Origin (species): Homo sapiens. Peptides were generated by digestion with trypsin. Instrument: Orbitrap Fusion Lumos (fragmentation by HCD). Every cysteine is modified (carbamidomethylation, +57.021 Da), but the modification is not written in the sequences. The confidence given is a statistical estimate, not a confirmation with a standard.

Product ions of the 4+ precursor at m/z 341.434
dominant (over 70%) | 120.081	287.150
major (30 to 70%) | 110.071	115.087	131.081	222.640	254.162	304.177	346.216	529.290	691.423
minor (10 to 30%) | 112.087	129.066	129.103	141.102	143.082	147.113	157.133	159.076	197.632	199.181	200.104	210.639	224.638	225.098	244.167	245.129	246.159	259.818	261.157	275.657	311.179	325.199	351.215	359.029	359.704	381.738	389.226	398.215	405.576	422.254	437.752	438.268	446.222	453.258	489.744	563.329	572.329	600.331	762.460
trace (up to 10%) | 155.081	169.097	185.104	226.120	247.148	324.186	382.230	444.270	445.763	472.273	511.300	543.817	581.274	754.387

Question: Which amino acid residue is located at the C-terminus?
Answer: Lysine [K].

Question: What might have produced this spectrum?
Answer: SALLSHQDIHNK (confident, 99%)

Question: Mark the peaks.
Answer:
mz,ion
131.081,y2^2+
110.071,H immonium
261.157,y2
129.103,y1-H2O
244.167,a3
159.076,b2
398.215,y3
489.744,y8^2+
147.113,y1
446.222,y7^2+
754.387,y6
511.300,y4
472.273,b5

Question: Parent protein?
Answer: Zinc finger protein with KRAB and SCAN domains 8 (ZKSCAN8, Q15776), residues 363 to 374.

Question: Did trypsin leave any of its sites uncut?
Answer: No.